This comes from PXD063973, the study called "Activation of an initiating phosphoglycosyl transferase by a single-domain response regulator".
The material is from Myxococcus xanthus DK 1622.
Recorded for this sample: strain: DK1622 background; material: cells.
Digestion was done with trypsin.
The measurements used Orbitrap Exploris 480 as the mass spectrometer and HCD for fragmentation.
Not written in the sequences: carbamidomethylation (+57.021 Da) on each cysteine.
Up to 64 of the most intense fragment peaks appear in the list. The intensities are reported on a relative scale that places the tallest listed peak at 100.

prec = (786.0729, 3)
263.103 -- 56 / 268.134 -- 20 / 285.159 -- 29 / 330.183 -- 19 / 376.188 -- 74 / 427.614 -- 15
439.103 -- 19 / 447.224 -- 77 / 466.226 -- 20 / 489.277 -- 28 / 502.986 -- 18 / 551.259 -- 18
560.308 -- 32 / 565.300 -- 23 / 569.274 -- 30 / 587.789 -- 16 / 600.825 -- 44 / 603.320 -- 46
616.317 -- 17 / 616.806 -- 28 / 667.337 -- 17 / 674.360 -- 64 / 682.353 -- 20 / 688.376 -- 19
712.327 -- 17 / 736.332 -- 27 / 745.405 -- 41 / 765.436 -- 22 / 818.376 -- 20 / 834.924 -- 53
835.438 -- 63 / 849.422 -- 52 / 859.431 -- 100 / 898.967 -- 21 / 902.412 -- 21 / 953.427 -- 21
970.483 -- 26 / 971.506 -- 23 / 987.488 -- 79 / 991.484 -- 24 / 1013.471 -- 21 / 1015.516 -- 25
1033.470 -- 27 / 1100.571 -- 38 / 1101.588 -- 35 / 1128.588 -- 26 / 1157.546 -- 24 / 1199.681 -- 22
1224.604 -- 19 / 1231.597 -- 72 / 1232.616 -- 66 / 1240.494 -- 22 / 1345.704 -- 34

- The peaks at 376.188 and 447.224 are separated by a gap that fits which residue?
  The step is 71.036; alanine (A) has residue mass 71.037 and matches it.

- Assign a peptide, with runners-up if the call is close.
  DFIALQPGEWVIQNAANSAVGR
Estimated confidence: confident, 99%

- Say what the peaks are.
  263.10  b2
376.19  b3
447.22  b4
489.28  y5
560.31  b5
569.27  int PGEWV
603.32  y6
674.36  y7
682.35  int PGEWVI
688.38  b6
745.41  y8
834.92  y16^2
859.43  y9
898.97  y17^2
970.48  y10-NH3
987.49  y10
1100.57  y11
1157.55  b10

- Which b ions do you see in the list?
  b2, b3, b4, b5, b6 and b10.